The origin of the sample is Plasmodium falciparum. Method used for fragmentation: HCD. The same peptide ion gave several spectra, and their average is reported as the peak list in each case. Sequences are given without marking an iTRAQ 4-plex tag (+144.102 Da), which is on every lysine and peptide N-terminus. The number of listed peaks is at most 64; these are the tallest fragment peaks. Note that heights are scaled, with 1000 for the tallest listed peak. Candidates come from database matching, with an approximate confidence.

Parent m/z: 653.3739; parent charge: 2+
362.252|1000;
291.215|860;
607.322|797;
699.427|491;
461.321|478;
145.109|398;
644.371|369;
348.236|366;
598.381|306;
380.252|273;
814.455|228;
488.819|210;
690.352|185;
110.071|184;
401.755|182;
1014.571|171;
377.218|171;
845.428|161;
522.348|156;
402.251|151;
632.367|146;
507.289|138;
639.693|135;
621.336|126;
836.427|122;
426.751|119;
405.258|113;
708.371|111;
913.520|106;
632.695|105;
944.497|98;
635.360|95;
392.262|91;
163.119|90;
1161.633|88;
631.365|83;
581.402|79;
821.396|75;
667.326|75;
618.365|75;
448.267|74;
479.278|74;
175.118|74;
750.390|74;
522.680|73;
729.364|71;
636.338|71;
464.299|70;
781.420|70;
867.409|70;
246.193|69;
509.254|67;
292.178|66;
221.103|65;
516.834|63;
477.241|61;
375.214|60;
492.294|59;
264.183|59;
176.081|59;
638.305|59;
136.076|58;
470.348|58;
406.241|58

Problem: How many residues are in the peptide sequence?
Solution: Number of residues: 9.

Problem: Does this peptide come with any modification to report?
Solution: Negative.

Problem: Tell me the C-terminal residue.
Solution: Lysine, symbol K.

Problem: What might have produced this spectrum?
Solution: FTVDTHVAK
Probability correct: 99%
Could also be: n/a

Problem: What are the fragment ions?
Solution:
y(1)	291.215
y(2)	362.252
y(3)	461.321
y(4)	598.381
y(5)	699.427
y(6)	814.455
y(7)	913.520
y(8)	1014.571
b(1)	292.178
b(3)	492.294
b(4)	607.322
b(5)	708.371
b(6)	845.428
b(7)	944.497
b(2)-H2O	375.214
b(5)-H2O	690.352
a(1)	264.183
a(3)	464.299
parent-H2O²⁺	644.371
immonium H	110.071
cleaved tag	145.109